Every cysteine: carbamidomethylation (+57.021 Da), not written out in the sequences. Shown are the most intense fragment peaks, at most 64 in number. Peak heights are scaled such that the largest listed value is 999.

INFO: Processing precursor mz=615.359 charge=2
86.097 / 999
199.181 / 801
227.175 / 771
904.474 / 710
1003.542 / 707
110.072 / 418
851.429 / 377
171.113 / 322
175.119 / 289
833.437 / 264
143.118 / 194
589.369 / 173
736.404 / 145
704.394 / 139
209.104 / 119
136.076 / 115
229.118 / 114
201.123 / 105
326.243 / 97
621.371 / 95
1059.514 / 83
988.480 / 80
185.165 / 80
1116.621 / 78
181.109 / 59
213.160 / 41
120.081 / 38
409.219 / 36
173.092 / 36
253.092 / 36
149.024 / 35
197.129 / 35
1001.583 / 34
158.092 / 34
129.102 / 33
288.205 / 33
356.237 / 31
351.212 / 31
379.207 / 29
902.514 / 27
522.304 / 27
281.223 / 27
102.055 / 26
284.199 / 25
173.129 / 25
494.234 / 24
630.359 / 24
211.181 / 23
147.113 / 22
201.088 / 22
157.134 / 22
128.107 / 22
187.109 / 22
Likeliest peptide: ILVAEDSTLLR [99%]
Matched intensity: 72%; Observed mass: 1228.703 Da; Order taken from the database: S7-L9
Identified fragments:
86.097 L/I immonium
102.055 E immonium
143.118 internal VA-CO
158.092 y1-NH3
171.113 internal VA
173.092 internal AE-CO
175.119 y1
185.165 internal LV-CO
199.181 a2
201.088 internal AE
213.160 internal LV
227.175 b2
284.199 internal LVA
288.205 y2
326.243 b3
589.369 y5
704.394 y6
833.437 y7
904.474 y8
1003.542 y9
1116.621 y10

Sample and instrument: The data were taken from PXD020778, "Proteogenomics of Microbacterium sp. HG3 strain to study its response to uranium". The sample is from Microbacterium sp. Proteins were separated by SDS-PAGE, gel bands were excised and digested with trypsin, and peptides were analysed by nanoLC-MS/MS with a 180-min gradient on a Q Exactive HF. Sample details: strain: HG3. Cleavage enzyme: trypsin. Instrument for these spectra: Q Exactive HF.